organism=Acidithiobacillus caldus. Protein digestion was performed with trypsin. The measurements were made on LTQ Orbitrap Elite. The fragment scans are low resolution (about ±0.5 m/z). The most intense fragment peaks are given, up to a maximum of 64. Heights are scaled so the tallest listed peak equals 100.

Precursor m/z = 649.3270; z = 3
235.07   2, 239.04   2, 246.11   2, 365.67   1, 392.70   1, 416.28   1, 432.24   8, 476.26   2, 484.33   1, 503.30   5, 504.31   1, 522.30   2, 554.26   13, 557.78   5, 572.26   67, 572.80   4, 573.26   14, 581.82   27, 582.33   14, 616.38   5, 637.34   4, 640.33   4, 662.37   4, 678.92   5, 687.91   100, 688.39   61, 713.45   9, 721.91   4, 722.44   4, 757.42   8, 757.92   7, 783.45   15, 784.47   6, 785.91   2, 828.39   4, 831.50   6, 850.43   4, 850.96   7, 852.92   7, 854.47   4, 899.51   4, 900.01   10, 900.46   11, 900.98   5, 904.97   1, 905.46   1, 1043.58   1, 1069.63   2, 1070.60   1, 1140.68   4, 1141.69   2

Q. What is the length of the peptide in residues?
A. A total of 18 residues.

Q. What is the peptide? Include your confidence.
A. HTFADPHAGLADPAWLAR, very likely; HTFADPHAGLDAPAWLAR, long shot
The peaks leave doubt about the order of one residue pair.

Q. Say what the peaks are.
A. 246.11 y2, 554.26 b5-H2O, 572.26 b5, 616.38 y5, 678.92 y13-H2O(2+), 687.91 y13(2+), 713.45 y6, 828.39 y7, 850.96 b16(2+), 854.47 y16(2+), 899.51 y8, 1069.63 y10, 1070.60 y10 isotope, 1140.68 y11, 1141.69 y11 isotope

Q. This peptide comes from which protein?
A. Metalloprotease PmbA (pmbA, A0A1E7YQQ0), residues 99 to 116.